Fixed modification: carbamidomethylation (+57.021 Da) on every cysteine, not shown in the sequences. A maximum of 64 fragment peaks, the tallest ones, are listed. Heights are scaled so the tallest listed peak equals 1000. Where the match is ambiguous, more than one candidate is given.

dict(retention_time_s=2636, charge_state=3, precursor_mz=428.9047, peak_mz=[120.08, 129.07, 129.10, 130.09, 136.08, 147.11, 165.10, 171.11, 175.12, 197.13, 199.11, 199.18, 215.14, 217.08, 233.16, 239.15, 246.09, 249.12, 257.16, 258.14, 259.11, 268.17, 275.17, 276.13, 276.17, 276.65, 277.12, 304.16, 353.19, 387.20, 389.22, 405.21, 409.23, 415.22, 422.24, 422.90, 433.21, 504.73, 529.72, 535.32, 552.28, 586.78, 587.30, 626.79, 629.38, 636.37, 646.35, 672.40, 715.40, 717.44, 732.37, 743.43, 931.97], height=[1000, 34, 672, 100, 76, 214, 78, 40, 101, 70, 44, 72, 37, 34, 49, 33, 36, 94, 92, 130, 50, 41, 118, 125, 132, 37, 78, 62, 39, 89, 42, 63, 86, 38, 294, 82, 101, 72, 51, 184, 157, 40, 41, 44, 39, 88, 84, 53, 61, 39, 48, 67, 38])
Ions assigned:
ion	m/z
y1 +K	147.11
y2 +Q	275.17
y3 +F	422.24
y4 +L	535.32
y4(2+)	268.17
y5 +T	636.37
b2 +FK	276.17
b4 +FE	552.28
b4(2+)	276.65
y1-H2O	129.10
y1-NH3	130.09
y2-H2O	257.16
y2-NH3	258.14
y3-NH3	405.21
y6-H2O	715.40
b6-H2O	732.37
prec-H2O(3+)	422.90
internal-PT-CO	171.11
internal-TL-H2O	197.13
internal-PT	199.11
internal-TL	215.14
internal-FE-CO	249.12
internal-FE-H2O	259.11
internal-FQ	276.13
internal-FE	277.12
internal-LFQ	389.22
Imm-F	120.08
Candidate: FKFEPTLFQK
Posterior probability: 0.99
Calculated mass: 1283.6914 Da
Intensity explained: 73%
Bond coverage: 7 of 9
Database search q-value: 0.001
Residues whose order the peaks leave open: F1-K2, F3-E4

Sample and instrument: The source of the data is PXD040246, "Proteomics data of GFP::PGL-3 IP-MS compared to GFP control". Derived from Caenorhabditis elegans. The sample: material: embryos; treatment: heat stress (26 °C); extract: GFP-Trap immunoprecipitation. Digestion enzyme: trypsin. MS/MS on Orbitrap Exploris 480, fragmentation by HCD.